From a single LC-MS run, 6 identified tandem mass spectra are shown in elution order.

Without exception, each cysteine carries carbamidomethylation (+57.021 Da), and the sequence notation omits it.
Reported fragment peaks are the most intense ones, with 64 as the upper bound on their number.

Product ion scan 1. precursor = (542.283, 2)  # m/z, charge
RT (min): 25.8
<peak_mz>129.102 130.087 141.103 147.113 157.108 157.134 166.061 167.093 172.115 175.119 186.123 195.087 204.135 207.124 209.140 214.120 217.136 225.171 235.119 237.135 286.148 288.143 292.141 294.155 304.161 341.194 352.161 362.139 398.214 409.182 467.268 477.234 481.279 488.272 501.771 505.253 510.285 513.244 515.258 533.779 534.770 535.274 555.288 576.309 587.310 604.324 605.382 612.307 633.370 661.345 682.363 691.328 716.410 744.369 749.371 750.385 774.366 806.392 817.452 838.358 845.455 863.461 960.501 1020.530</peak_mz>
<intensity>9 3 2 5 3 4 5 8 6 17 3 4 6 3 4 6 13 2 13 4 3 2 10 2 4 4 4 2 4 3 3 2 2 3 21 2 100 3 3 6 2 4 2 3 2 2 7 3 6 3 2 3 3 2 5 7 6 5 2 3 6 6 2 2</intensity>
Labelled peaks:
y1-H2O	157.108
y1	175.119
y2-H2O	286.148
y2	304.161
p-CH4SO++	510.285
p-NH3++	533.779
y5-CH4SO	587.310
b5	633.370
b6-CH4SO	716.410
b7-CH4SO	845.455
y7-CH4SO	863.461
Possible peptides:
* RLYTVM[Oxidation]ER	90%
Modified residues: oxidation on M6
Formula: C46H78N14O14S
Matched intensity: 40%
Protein: ATP-dependent protease ATPase subunit HslU (hslU, Q1LS58)

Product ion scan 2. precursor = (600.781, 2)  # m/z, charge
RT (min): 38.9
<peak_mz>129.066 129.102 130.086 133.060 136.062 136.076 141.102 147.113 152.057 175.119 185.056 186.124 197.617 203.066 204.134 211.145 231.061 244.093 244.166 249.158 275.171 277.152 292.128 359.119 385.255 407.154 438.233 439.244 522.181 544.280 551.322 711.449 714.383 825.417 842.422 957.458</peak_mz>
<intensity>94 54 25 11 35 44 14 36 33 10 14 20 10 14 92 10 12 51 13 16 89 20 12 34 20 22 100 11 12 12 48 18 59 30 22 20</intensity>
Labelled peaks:
b2	129.066
y1-H2O	129.102
y1-NH3	130.086
Y immonium	136.076
y1	147.113
y2-H2O	186.124
int. DD-CO	203.066
y2	204.134
int. DD	231.061
b3	244.093
int. YL-CO	249.158
y3	275.171
int. YL	277.152
int. QY	292.128
b4	359.119
int. DQY	407.154
y4	438.233
int. DDQY	522.181
y5	551.322
y6	714.383
y7-NH3	825.417
y8	957.458
Possible peptides:
* GADDQYLYAGK	99%
Modified residues: none
Formula: C53H77N13O19
Matched intensity: 80%
Protein: Uncharacterized protein (Rmet_5484, Q1LBY3)

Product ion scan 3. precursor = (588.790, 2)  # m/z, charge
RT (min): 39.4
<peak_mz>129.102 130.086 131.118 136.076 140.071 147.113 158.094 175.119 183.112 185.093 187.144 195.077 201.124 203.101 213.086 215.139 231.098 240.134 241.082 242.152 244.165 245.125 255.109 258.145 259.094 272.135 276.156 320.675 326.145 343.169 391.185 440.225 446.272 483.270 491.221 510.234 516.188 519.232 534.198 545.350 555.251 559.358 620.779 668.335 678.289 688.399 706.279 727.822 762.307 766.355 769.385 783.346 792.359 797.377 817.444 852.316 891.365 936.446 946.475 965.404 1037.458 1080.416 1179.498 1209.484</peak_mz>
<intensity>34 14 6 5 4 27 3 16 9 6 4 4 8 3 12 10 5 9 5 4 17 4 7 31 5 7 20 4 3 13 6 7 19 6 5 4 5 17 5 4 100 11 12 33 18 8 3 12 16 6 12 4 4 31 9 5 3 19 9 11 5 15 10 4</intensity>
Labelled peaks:
y1-NH3	158.094
y1	175.119
a2	203.101
b2-H2O	213.086
b2	231.098
y4	446.272
y5	559.358
y6	688.399
y7	817.444
y8	946.475
Possible peptides:
* ETEEEIGLTR	90%
Modified residues: none
Formula: C48H81N13O21
Matched intensity: 13%
Protein: NTP pyrophosphohydrolase (Oxidative damage repair enzyme) MutT/nudix family (Rmet_0752, Q1LQD8)

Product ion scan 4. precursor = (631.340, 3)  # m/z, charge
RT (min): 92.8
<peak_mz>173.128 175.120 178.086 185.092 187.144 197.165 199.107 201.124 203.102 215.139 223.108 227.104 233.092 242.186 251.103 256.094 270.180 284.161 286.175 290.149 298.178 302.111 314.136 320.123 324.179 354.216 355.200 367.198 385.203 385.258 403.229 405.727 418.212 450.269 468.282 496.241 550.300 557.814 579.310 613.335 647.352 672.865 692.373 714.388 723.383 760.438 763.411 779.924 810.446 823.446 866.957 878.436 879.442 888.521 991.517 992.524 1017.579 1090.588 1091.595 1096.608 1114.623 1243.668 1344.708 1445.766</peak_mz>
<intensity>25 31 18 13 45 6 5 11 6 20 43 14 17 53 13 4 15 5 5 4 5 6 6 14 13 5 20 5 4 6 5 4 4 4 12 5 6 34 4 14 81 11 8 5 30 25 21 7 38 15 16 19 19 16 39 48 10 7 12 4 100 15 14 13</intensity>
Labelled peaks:
y1	175.120
a2	187.144
b2	215.139
b3	286.175
y3	385.258
y8++	405.727
y11-NH3++	579.310
b6	647.352
y8	810.446
Possible peptides:
* TLALM[Oxidation]TANHLPGGVDLPR	90%
Modified residues: oxidation on M5
Formula: C82H138N24O25S
Matched intensity: 21%
Protein: Beta-lactamase family protein (Rmet_5786, Q1LB31)

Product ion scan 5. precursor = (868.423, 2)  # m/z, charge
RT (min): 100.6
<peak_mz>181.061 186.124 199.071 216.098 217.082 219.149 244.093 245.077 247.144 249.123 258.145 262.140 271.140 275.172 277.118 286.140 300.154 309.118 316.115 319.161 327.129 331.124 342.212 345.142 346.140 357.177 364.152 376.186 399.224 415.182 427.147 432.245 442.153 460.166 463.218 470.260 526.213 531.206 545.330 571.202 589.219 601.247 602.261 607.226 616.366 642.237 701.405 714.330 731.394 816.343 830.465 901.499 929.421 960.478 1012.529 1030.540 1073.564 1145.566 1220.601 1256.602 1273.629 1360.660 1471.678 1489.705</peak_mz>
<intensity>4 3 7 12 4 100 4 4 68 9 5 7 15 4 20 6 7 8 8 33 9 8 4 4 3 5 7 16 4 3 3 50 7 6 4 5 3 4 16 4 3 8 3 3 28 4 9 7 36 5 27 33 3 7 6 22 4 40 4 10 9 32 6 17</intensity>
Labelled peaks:
int. ES-H2O	199.071
int. SQ	216.098
int. ES	217.082
a2	219.149
int. QD	244.093
int. DE	245.077
b2	247.144
int. FE-CO	249.123
y2	262.140
int. FE	277.118
int. AVD	286.140
int. EAV	300.154
int. DEA	316.115
y3	319.161
int. ESQ-H2O	327.129
int. SQD	331.124
int. ESQ	345.142
int. FES-H2O	346.140
int. AVDA	357.177
int. FES	364.152
b3	376.186
int. VDAI	399.224
int. DEAV	415.182
y4	432.245
int. ESQD	460.166
b4	463.218
y5	545.330
y6	616.366
y7	731.394
y8	830.465
y9	901.499
y10-H2O	1012.529
y10	1030.540
y11	1145.566
y12-NH3	1256.602
y12	1273.629
y13	1360.660
y14-H2O	1471.678
y14	1489.705
Possible peptides:
* VFESQDEAVDAILGDK	99%
Modified residues: none
Formula: C75H118N18O29
Matched intensity: 84%
Protein: Dihydroxy-acid dehydratase (ilvD, Q1LEH9)

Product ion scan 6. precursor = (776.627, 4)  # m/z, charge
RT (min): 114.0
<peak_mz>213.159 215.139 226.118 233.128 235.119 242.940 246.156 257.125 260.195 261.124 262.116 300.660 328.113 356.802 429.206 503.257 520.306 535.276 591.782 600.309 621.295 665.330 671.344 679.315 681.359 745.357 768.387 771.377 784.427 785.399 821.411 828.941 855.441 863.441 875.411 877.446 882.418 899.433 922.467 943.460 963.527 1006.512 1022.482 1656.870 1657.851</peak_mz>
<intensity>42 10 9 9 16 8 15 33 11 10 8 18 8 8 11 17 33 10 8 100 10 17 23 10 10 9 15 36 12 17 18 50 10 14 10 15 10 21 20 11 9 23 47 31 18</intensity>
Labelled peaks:
int. VL	213.159
int. TL	215.139
int. APG	226.118
int. PH	235.119
y2	246.156
int. FN	262.116
y6++	300.660
b4	429.206
y5	503.257
y6	600.309
b6	665.330
y7	671.344
b12++	679.315
b14++	771.377
y8	785.399
b16++	877.446
y9-NH3	882.418
y9	899.433
b9	1022.482
Possible peptides:
* ADLEVHLEDPHTLAVLCSGFNNAPGAEAR	90%
Modified residues: only the fixed ones
Formula: C133H207N39O45S
Matched intensity: 52%
Protein: HTH cro/C1-type domain-containing protein (Rmet_2163, Q1LLD4)

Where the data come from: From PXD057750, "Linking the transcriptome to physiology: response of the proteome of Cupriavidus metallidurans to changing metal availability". The sample was sourced from Cupriavidus metallidurans CH34. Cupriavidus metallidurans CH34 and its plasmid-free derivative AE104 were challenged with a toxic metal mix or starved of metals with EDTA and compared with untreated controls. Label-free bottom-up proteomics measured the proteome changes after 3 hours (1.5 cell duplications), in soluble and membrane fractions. Experimental condition: medium: Tris-buffered mineral salt medium with sodium gluconate. Peptides were produced with trypsin as the protease. Mass spectrometer: Orbitrap Exploris 480. Fragmentation method: HCD.